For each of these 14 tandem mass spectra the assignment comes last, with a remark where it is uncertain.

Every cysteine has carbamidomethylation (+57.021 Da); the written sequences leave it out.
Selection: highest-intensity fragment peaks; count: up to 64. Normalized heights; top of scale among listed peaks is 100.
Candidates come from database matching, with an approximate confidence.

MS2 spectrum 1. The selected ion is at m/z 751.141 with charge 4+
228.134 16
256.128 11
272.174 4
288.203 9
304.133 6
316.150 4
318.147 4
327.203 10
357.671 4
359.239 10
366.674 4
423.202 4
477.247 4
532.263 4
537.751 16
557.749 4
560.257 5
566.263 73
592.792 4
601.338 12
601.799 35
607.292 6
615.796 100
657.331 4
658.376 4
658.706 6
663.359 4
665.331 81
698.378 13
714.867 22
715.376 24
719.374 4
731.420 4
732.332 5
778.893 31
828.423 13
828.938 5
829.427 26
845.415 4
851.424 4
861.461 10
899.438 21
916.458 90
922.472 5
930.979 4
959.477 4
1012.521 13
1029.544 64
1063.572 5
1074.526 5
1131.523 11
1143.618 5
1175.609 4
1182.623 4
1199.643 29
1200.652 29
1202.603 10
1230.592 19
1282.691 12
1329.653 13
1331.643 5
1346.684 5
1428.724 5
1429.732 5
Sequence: HVDAHATLNDGVVVQVM[+15.9949]GLLSNNNQALR, probability 99%
Monoisotopic mass: 3000.5200 Da; Intensity explained: 84%; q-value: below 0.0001; Taxon: Homo sapiens; Order taken from the database: H1-V2, D3-A4, G18-L19, N24-Q25, L27-R28
Interpreted peaks:
  228.134 internal LN
  288.203 y2
  304.133 internal VM[+15.9949]G
  316.150 b6++
  318.147 internal M[+15.9949]GL
  327.203 internal VVQ
  357.671 b7-H2O++
  359.239 y3
  366.674 b7++
  423.202 b4
  532.263 a5
  537.751 b10++
  557.749 b11-NH3++
  560.257 b5
  566.263 b11++
  601.338 y5
  615.796 b12++
  665.331 b13++
  714.867 b14++
  715.376 y6
  732.332 b7
  778.893 b15++
  828.423 b16++
  829.427 y7
  845.415 b8
  899.438 y8-NH3
  916.458 y8
  922.472 y26+++
  959.477 b9
  1012.521 y9-NH3
  1029.544 y9
  1131.523 b11
  1182.623 y11-NH3
  1199.643 y11
  1200.652 y11 isotope
  1230.592 b12
  1282.691 y12-CH4SO
  1329.653 b13
  1346.684 y12
  1428.724 b14
  1429.732 b14 isotope

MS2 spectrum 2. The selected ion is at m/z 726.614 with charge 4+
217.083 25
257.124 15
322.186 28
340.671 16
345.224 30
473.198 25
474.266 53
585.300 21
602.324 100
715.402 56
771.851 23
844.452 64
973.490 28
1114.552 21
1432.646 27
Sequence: SEANAVFDILAVLQSEDQEEIQEAVR, probability 90%
Monoisotopic mass: 2902.4196 Da; Intensity explained: 92%; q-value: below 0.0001; Taxon: Homo sapiens; Order taken from the database: S1-E2, A3-A5, V6-Q14, S15-Q18, A24-R26
Interpreted peaks:
  217.083 b2
  257.124 internal ANA
  345.224 y3
  473.198 b5
  474.266 y4
  585.300 y5-NH3
  602.324 y5
  715.402 y6
  771.851 y13-H2O++
  844.452 y7
  973.490 y8
  1114.552 b11-NH3
  1432.646 y12

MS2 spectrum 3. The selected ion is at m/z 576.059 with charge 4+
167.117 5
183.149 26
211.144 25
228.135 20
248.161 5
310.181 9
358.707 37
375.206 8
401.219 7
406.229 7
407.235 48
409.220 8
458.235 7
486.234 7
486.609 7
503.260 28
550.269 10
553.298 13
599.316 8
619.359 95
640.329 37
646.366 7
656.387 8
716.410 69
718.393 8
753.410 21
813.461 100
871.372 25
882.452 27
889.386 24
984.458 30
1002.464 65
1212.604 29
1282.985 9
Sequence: EAFFHQELPLYIPPPIFSR, probability 90%
Monoisotopic mass: 2300.1994 Da; Intensity explained: 72%; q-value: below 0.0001; Taxon: Homo sapiens; Order taken from the database: E1-E7, Y11-I12, P15-I16, F17-R19
Interpreted peaks:
  183.149 internal LP-CO
  211.144 internal LP
  310.181 y5++
  358.707 y6++
  407.235 y7++
  409.220 y3
  550.269 b9++
  619.359 y5
  716.410 y6
  813.461 y7
  871.372 b7-H2O
  889.386 b7
  984.458 b8-H2O
  1002.464 b8
  1212.604 b10

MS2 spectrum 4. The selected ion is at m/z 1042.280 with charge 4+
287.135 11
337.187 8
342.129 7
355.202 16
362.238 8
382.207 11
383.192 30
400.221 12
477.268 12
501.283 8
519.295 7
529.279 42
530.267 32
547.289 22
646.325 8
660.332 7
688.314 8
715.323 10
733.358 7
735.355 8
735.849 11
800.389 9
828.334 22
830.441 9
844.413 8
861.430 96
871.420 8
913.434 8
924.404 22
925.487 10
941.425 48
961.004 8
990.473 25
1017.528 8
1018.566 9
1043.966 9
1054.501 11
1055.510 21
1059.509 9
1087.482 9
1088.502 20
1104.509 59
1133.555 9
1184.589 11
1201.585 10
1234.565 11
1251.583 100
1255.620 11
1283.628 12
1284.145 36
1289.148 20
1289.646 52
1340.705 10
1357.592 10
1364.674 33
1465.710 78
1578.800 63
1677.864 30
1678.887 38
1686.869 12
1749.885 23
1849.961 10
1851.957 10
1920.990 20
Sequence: QASLFPDEKEDNLLGTTCLIATAVITLFNEPSAEDSKK, probability 90%
Monoisotopic mass: 4165.0777 Da; Intensity explained: 62%; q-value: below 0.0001; Taxon: Homo sapiens; Order taken from the database: Q1-S3, P6-L19, T22-A23, P31-E34, S36-K38
Interpreted peaks:
  287.135 b3
  342.129 internal PDE
  362.238 y3
  382.207 b4-H2O
  383.192 b4-NH3
  400.221 b4
  477.268 y4
  519.295 a5
  529.279 b5-H2O
  530.267 b5-NH3
  547.289 b5
  660.332 y6-NH3
  733.358 y13++
  735.355 b13-H2O++
  735.849 b13-NH3++
  830.441 y15-H2O++
  844.413 y8-NH3
  861.430 y8
  871.420 b16-NH3++
  925.487 y17++
  961.004 y18++
  990.473 y9
  1017.528 y19++
  1087.482 y10-NH3
  1104.509 y10
  1234.565 y11-NH3
  1251.583 y11
  1357.592 b12-NH3
  1364.674 y12
  1465.710 y13
  1578.800 y14
  1677.864 y15
  1849.961 y17
  1920.990 y18

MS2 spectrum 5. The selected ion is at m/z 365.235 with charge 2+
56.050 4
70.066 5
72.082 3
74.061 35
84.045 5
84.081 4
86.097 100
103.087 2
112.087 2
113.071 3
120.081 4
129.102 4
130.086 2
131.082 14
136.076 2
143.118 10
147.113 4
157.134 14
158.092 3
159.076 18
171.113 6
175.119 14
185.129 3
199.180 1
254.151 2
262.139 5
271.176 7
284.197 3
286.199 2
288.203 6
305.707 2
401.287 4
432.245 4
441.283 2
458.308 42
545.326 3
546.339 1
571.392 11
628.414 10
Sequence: TGLGILR, probability 98%
Monoisotopic mass: 728.4545 Da; Intensity explained: 80%; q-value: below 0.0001; Order taken from the database: none
Interpreted peaks:
  74.061 a1
  86.097 Imm-L/I
  112.087 Imm-R-NH3
  131.082 a2
  143.118 internal GL-CO
  158.092 y1-NH3
  159.076 b2
  171.113 internal GL
  175.119 y1
  254.151 b3-H2O
  271.176 y2-NH3
  284.197 internal LGI
  286.199 y5++
  288.203 y2
  401.287 y3
  441.283 y4-NH3
  458.308 y4
  571.392 y5
  628.414 y6

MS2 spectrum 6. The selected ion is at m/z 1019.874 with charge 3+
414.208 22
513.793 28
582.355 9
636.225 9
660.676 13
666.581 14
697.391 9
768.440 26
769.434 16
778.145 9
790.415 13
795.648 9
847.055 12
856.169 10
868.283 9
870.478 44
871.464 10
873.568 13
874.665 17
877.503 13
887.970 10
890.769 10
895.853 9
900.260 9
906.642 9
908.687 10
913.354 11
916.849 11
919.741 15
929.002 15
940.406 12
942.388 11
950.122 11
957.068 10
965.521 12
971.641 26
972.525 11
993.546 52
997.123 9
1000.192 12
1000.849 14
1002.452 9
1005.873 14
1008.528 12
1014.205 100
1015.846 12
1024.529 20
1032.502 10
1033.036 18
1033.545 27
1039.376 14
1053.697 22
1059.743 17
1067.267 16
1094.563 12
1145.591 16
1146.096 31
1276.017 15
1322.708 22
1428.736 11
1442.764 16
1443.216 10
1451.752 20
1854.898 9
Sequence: RGAEGILAPQPPPPQQHQERPGAAAIGSAR, probability 60%
Interpreted peaks:
  414.208 b4
  513.793 y11++
  768.440 b8
  870.478 y10
  887.970 b17++
  993.546 b10
  1014.205 prec-NH3+++
  1024.529 y20-NH3++
  1033.036 y20++
  1033.545 y20++ isotope
  1094.563 b20++
  1145.591 y22++
  1146.096 y22++ isotope
  1322.708 y26++

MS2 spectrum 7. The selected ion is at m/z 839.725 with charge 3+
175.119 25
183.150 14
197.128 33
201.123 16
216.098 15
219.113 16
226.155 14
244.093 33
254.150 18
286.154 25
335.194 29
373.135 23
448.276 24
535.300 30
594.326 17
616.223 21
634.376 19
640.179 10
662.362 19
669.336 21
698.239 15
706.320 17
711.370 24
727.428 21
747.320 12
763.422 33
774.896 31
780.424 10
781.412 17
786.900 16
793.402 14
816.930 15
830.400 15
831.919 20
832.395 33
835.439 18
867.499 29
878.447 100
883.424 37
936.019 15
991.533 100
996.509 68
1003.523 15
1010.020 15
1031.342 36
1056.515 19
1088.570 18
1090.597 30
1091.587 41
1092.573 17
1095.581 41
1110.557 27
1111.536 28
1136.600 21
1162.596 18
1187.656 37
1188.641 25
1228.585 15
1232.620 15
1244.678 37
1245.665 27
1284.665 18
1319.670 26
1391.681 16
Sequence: NEENEQDGDLEGPVIDESVLSTK, probability 99%
Monoisotopic mass: 2516.1402 Da; Intensity explained: 35%; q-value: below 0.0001; Taxon: Homo sapiens; Order taken from the database: N1-E2, N4-E5, Q6-D9, L10-E11, S18-V19, S21-K23
Interpreted peaks:
  216.098 a2
  244.093 b2
  254.150 internal GPV
  335.194 y3
  373.135 b3
  448.276 y4
  594.326 y11++
  616.223 b5
  634.376 y6
  763.422 y7
  878.447 y8
  991.533 y9
  1031.342 b9
  1090.597 y10
  1187.656 y11
  1244.678 y12

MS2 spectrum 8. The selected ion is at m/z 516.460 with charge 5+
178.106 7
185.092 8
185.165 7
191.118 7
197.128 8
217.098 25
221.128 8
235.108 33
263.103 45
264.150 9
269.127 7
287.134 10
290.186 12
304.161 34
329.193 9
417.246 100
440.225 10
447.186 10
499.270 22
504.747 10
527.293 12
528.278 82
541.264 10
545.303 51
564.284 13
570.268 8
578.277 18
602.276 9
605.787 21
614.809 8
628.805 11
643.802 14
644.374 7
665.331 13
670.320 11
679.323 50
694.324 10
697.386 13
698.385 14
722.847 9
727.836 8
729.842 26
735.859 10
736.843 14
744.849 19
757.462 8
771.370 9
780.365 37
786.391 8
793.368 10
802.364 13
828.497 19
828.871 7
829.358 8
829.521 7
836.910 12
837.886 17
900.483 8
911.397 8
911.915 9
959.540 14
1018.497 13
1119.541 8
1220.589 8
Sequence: FDTTFESARPTQTHMALVQLER, probability 90%
Monoisotopic mass: 2577.2646 Da; Intensity explained: 41%; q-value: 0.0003; Taxon: Homo sapiens; Order taken from the database: F1-D2, T3-H14, E21-R22
Interpreted peaks:
  235.108 a2
  263.103 b2
  264.150 y4-H2O++
  287.134 y2-NH3
  304.161 y2
  417.246 y3
  447.186 b4-H2O
  527.293 y4-H2O
  528.278 y4-NH3
  545.303 y4
  644.374 y5
  757.462 y6
  828.497 y7
  959.540 y8

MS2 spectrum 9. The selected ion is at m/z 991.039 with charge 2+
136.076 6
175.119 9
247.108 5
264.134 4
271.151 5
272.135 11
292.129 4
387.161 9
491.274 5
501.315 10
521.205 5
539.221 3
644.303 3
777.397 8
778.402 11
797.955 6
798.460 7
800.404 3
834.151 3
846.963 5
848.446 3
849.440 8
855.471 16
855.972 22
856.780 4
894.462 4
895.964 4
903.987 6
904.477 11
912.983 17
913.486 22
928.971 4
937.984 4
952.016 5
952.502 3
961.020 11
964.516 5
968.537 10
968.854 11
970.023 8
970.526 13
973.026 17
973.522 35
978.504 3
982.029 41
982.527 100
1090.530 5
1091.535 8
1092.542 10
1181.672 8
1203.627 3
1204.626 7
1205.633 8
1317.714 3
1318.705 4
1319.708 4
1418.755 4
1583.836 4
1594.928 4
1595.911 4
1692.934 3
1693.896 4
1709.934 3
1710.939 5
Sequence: RDDKERPPFIPEGVVAR, probability 90%
Monoisotopic mass: 1980.0541 Da; Intensity explained: 56%; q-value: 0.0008; Taxon: Homo sapiens; Order taken from the database: K4-E5, P7-E12, G13-A16
Interpreted peaks:
  175.119 y1
  272.135 b2
  387.161 b3
  501.315 y5
  644.303 b5
  797.955 y14++
  798.460 y14++ isotope
  800.404 b6
  846.963 y15-NH3++
  855.471 y15++
  855.972 y15++ isotope
  903.987 b16++
  904.477 y16-NH3++
  912.983 y16++
  913.486 y16++ isotope
  970.526 y9-NH3
  982.029 prec-H2O++
  982.527 prec-NH3++
  1181.672 y11
  1594.928 y14
  1692.934 y15-NH3
  1709.934 y15
  1710.939 y15 isotope

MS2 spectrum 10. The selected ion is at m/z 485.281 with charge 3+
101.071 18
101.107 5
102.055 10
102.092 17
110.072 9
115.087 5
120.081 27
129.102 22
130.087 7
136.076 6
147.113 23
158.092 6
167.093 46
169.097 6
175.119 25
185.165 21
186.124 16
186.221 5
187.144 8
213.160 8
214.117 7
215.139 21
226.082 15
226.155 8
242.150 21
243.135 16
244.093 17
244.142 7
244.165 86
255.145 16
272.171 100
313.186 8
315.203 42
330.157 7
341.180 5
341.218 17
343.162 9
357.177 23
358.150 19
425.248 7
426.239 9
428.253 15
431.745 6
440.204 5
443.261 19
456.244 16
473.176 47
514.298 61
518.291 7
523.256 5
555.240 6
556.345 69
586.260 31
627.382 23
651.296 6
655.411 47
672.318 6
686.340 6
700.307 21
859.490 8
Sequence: IENVETLVLQAPK, probability 99%
Monoisotopic mass: 1452.8188 Da; Intensity explained: 44%; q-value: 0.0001; Taxon: Homo sapiens; Order taken from the database: I1-E2, E5-T6
Interpreted peaks:
  101.071 Imm-Q
  101.107 Imm-K
  102.055 Imm-E
  129.102 y1-H2O
  130.087 y1-NH3
  147.113 y1
  215.139 a2
  226.155 y2-H2O
  243.135 b2
  244.165 y2
  313.186 internal LQA
  315.203 y3
  341.218 internal VLQ
  343.162 internal ENV
  357.177 b3
  425.248 y4-H2O
  426.239 y4-NH3
  428.253 a4
  443.261 y4
  456.244 b4
  556.345 y5
  655.411 y6
  686.340 b6

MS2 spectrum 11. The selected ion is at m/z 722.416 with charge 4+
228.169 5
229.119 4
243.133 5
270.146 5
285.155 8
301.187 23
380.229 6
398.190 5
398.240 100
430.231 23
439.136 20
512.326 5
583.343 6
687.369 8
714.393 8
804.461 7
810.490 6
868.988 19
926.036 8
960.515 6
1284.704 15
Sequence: VKLTEVKDELEPLLELVEQGIIPPGK, probability 60%
Interpreted peaks:
  228.169 b2
  229.119 internal EV
  243.133 internal EL
  301.187 y3
  380.229 y4-H2O
  398.240 y4
  804.461 b14++
  868.988 b15++
  1284.704 b11

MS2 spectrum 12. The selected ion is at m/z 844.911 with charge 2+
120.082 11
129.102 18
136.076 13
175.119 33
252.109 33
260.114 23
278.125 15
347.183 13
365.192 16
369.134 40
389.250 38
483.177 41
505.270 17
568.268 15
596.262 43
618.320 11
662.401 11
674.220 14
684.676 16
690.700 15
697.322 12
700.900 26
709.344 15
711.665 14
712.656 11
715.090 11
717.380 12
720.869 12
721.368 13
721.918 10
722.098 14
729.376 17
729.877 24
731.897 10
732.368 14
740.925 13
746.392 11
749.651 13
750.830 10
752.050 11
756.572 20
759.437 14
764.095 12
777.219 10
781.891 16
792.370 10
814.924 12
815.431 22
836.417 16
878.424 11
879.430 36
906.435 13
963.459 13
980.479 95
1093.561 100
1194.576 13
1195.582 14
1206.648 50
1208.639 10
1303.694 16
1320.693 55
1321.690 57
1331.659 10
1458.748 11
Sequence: ACHNLLTFNNDTLR, probability 99%
Monoisotopic mass: 1687.8100 Da; Intensity explained: 58%; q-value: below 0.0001; Taxon: Homo sapiens; Order taken from the database: A1-C2, N10-D11, T12-L13
Interpreted peaks:
  120.082 Imm-F
  175.119 y1
  252.109 internal HN
  365.192 internal HNL
  369.134 b3
  389.250 y3
  483.177 b4
  568.268 a5
  596.262 b5
  618.320 y5
  709.344 b6
  720.869 y12-NH3++
  721.368 y12-NH3++ isotope
  729.376 y12++
  729.877 y12++ isotope
  732.368 y6
  879.430 y7
  963.459 y8-NH3
  980.479 y8
  1093.561 y9
  1206.648 y10
  1320.693 y11
  1321.690 y11 isotope

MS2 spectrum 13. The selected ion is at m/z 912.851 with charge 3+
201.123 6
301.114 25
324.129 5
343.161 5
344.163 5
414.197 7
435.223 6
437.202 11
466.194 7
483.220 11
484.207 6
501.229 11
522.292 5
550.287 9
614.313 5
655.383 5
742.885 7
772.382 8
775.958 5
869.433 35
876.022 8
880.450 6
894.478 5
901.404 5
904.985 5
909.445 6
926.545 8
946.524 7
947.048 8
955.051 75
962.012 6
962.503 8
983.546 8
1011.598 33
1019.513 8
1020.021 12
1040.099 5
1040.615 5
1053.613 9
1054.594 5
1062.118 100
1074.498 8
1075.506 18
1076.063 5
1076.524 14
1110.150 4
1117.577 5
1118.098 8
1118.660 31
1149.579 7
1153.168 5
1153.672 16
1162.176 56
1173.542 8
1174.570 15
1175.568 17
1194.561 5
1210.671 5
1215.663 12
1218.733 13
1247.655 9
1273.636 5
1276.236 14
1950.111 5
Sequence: NADLSITLGTSLQIRPSGNLPLATKR, probability 90%
Monoisotopic mass: 2735.5294 Da; Intensity explained: 57%; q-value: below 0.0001; Taxon: Homo sapiens; Order taken from the database: N1-A2, S11-L12, Q13-I14, P16-R26
Interpreted peaks:
  201.123 internal LS
  301.114 b3
  414.197 b4
  483.220 b5-H2O
  484.207 b5-NH3
  501.229 b5
  614.313 b6
  655.383 y12++
  775.958 y14++
  876.022 y16++
  926.545 y17++
  955.051 y18++
  1011.598 y19++
  1053.613 y20-NH3++
  1062.118 y20++
  1110.150 y21-NH3++
  1118.660 y21++
  1153.168 y22-H2O++
  1153.672 y11
  1162.176 y22++
  1218.733 y23++
  1276.236 y24++

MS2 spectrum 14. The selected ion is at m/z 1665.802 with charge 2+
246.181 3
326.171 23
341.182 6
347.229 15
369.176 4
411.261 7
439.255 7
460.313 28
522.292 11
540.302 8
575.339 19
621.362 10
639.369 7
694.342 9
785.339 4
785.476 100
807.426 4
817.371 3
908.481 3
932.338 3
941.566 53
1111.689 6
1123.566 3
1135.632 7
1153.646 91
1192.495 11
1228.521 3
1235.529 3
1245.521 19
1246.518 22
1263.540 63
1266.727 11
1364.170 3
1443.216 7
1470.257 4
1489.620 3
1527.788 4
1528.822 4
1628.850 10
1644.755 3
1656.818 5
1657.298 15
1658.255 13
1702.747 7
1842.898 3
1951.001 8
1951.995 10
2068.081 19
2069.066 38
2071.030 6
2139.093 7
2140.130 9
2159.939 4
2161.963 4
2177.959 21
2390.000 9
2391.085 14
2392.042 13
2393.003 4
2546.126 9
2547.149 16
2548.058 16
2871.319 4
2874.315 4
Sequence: TSEEGTSEENKAPENVTCTIPDGVPIDITVK, probability 90%
Monoisotopic mass: 3329.5821 Da; Intensity explained: 73%; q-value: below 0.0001; Taxon: Homo sapiens; Order taken from the database: T1-K11, P13-E14, N15-V16, C18-T19, P21-D22, G23-V24, P25-I26, V30-K31
Interpreted peaks:
  246.181 y2
  326.171 internal IPD
  347.229 y3
  369.176 internal PDGV
  439.255 internal PIDI
  460.313 y4
  540.302 internal PIDIT
  575.339 y5
  639.369 internal PIDITV
  785.476 y7
  932.338 b9-H2O
  941.566 y9
  1135.632 y11-H2O
  1153.646 y11
  1192.495 b11
  1245.521 b12-H2O
  1246.518 b12-NH3
  1263.540 b12
  1266.727 y12
  1489.620 b14
  1527.788 y14
  1628.850 y15
  1656.818 prec-H2O++
  1657.298 prec-NH3++
  1702.747 b16
  2068.081 y19
  2139.093 y20
  2159.939 b20-H2O
  2177.959 b20
  2390.000 b22
  2546.126 b24
  2547.149 b24 isotope
  2871.319 b27

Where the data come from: The sample derives from Homo sapiens. Paclitaxel-arrested 293T cells lysed, anti-FLAG immunoprecipitation, SDS-PAGE, in-gel tryptic digestion; nano-LC C18 120 min gradient, Q Exactive HF-X DDA, ion trap CID MS/MS; Sequest HT/Proteome Discoverer and SAINT scoring. The sample: strain: HEK293T; material: cells; treatment: paclitaxel (mitotic arrest); time: mitosis; medium: DMEM with 10% fetal bovine serum; extract: anti-FLAG immunoprecipitation, in-gel digest. Enzyme: trypsin. Fragmentation used: HCD.